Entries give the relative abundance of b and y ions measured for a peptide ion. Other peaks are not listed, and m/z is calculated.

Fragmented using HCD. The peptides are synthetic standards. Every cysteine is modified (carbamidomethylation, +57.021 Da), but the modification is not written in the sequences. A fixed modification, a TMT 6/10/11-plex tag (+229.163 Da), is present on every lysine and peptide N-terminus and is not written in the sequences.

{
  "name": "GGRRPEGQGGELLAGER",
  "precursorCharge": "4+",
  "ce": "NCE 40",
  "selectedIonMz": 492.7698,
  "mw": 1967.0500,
  "mz_values": [901.474, 844.452, 787.431, 712.384, 658.388, 655.842, 591.320, 562.810, 545.304, 534.299, 500.314, 475.258, 470.270, 441.759, 437.564, 432.220, 394.549, 375.542, 361.183, 356.535, 344.213, 328.711, 313.849, 304.162, 294.842, 175.119],
  "intensity_values": [1, 1, 2, 5, 12, 77, 25, 7, 50, 4, 3, 3, 8, 10, 25, 100, 12, 5, 34, 4, 1, 3, 2, 3, 4, 40],
  "assignment": ["y9", "y8", "y7", "b12++", "y6", "b11++", "b10++", "b9++", "y5", "b8++", "b3", "b12+++", "b7++", "b6++", "b11+++", "y4", "b10+++", "b9+++", "y3", "b8+++", "b2", "b4++", "b7+++", "y2", "b6+++", "y1"]
}

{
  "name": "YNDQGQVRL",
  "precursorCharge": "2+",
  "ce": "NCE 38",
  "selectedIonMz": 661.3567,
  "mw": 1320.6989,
  "mz_values": [1034.510, 935.442, 929.480, 815.437, 807.383, 750.362, 700.410, 622.303, 595.809, 572.352, 507.276, 393.234, 387.271, 288.203, 132.102],
  "intensity_values": [9, 37, 17, 7, 24, 22, 87, 100, 16, 7, 16, 24, 6, 5, 4],
  "assignment": ["b7", "b6", "y8", "y7", "b5", "b4", "y6", "b3", "b8++", "y5", "b2", "b1", "y3", "y2", "y1"]
}

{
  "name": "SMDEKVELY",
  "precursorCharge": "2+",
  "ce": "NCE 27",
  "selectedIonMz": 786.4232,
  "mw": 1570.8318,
  "mz_values": [1277.681, 1255.644, 1124.604, 1049.570, 1009.577, 880.534, 695.886, 692.312, 639.344, 574.823, 563.270, 525.289, 448.243, 317.202, 295.165, 182.081],
  "intensity_values": [1, 7, 5, 2, 31, 9, 92, 9, 100, 24, 39, 12, 4, 5, 1, 2],
  "assignment": ["b7", "y8", "y7", "b5", "y6", "y5", "b8++", "b4", "b7++", "b6++", "b3", "b5++", "b2", "b1", "y2", "y1"]
}

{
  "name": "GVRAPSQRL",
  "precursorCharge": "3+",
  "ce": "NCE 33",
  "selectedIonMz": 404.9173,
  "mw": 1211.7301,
  "mz_values": [671.383, 600.346, 503.294, 463.780, 463.274, 416.262, 414.246, 386.260, 355.729, 336.195, 307.203, 300.677, 288.203, 287.192, 271.684, 132.102],
  "intensity_values": [23, 73, 45, 23, 48, 11, 3, 53, 6, 4, 20, 39, 5, 14, 100, 8],
  "assignment": ["y6", "y5", "y4", "y8++", "b7++", "y3", "y7++", "b2", "b5++", "y6++", "b4++", "y5++", "y2", "b1", "b3++", "y1"]
}